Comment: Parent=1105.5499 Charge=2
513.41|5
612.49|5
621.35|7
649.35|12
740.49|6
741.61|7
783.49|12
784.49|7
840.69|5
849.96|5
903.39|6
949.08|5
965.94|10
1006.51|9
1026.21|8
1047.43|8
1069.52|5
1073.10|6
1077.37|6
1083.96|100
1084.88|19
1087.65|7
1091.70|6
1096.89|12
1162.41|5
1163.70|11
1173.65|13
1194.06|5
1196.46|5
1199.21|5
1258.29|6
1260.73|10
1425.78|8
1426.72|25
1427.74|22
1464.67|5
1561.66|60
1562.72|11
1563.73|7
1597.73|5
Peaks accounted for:
621.35: a5
649.35: b5
849.96: y12^2
903.39: y5
1047.43: b9
1163.70: y7
1260.73: y8-H2O
1464.67: y10
1561.66: y11
1562.72: y11 13C
Best match: C[Nethylmaleimide]GILHPGEDFLC[Nethylmaleimide]LEGK[TMT6plex]
How sure: 0.45
Also possible: C[Nethylmaleimide]GIIHPGEDFLC[Nethylmaleimide]LEGK[TMT6plex] [0.45]
These differ only by I and L, which have the same mass.

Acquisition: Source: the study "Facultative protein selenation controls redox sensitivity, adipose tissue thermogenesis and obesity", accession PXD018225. Material from Mus musculus was analysed. Protein digestion was performed with trypsin. The instrument in this experiment was LTQ Orbitrap Velos; ions were fragmented by CID. The fragment scans are low resolution (about ±0.5 m/z).